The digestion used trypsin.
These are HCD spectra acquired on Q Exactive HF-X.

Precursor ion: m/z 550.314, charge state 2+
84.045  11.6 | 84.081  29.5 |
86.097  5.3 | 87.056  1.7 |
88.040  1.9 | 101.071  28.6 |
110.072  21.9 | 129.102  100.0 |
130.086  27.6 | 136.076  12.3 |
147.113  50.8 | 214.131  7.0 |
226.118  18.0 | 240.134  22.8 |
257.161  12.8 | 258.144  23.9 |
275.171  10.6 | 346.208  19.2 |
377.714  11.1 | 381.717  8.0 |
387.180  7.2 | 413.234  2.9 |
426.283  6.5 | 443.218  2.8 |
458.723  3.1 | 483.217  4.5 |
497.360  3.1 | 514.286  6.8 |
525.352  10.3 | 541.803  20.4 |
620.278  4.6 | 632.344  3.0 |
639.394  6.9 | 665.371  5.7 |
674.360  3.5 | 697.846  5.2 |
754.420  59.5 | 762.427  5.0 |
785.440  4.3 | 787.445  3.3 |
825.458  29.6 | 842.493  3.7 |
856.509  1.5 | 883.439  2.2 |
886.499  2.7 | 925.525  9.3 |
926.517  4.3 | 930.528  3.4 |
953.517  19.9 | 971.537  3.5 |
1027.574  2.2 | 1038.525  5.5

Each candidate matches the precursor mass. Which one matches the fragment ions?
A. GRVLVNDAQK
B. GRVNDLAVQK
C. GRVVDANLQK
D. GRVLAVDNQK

Answer A: GRVLVNDAQK. The number of matched b and y ions is 13 for A, 8 for B, 8 for C and 10 for D.

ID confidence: 99%
Peak assignments: y1 +K at 147.11, y2 +Q at 275.17, y3 +A at 346.21, y8 at 886.50, b2 +GR at 214.13, b4 +VL at 426.28, b5 +V at 525.35, b6 +N at 639.39, b7 +D at 754.42, b7++ at 377.71, b8 +A at 825.46, b8++ at 413.23, b9 +Q at 953.52, y1-H2O at 129.10, y1-NH3 at 130.09, y2-H2O at 257.16, y2-NH3 at 258.14, a5 at 497.36, a9 at 925.53, parent-NH3++ at 541.80, imm Q-NH3 at 84.05, imm K-NH3 at 84.08, imm L/I at 86.10, imm N at 87.06, imm D at 88.04, imm Q at 101.07